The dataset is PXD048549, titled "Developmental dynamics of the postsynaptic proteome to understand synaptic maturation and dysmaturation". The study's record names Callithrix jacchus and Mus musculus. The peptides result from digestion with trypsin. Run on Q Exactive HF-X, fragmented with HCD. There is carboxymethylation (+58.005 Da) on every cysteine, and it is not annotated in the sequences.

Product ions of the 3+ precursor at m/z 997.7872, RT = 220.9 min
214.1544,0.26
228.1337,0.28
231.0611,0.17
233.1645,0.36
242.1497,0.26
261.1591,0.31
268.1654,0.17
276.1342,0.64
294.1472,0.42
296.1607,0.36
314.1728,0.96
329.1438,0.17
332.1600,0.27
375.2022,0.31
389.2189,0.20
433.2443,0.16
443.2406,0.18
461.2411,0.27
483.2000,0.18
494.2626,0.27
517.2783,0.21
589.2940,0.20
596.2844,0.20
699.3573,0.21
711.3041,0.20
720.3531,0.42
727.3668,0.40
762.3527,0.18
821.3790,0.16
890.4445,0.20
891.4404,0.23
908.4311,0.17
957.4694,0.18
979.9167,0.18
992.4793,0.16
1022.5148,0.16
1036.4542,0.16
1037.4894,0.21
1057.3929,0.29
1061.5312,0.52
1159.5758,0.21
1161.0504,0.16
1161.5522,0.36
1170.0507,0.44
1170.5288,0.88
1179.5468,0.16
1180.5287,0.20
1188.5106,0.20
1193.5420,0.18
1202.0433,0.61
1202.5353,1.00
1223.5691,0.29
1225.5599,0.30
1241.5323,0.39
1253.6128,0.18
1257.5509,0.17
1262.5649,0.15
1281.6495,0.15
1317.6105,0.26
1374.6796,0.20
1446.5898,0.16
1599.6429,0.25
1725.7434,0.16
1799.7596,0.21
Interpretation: EALFQPSFLGMESCGIHETTFNSIM(+15.99)K (highly likely, 90%)
Modified residues: oxidation on M25; Chemical formula: C131H199N31O43S3; Theoretical neutral mass: 2990.3500 Da; Precursor mass error: -3.4 ppm; Explained intensity: 35%; Measured neutral mass: 2990.340 Da; Residues the ladder does not order: E1-L3, P6-F8, G10-E12, S13-I16, H17-E18, T19-N22, S23-I24, M25-K26
Annotation:
y2 294.1472
b3-H2O 296.1607
b3 314.1728
int PSF 332.1600
y3-H2O 389.2189
a4 433.2443
b4 461.2411
y4 494.2626
b5 589.2940
y14^2+ 821.3790
y8 957.4694
y17^2+ 979.9167
y9-CH4SO 1022.5148
y18^2+ 1036.4542
y10-CH4SO 1159.5758
y21-NH3^2+ 1193.5420
y21^2+ 1202.0433
y21^2+ isotope 1202.5353
y10 1223.5691
y22-NH3^2+ 1257.5509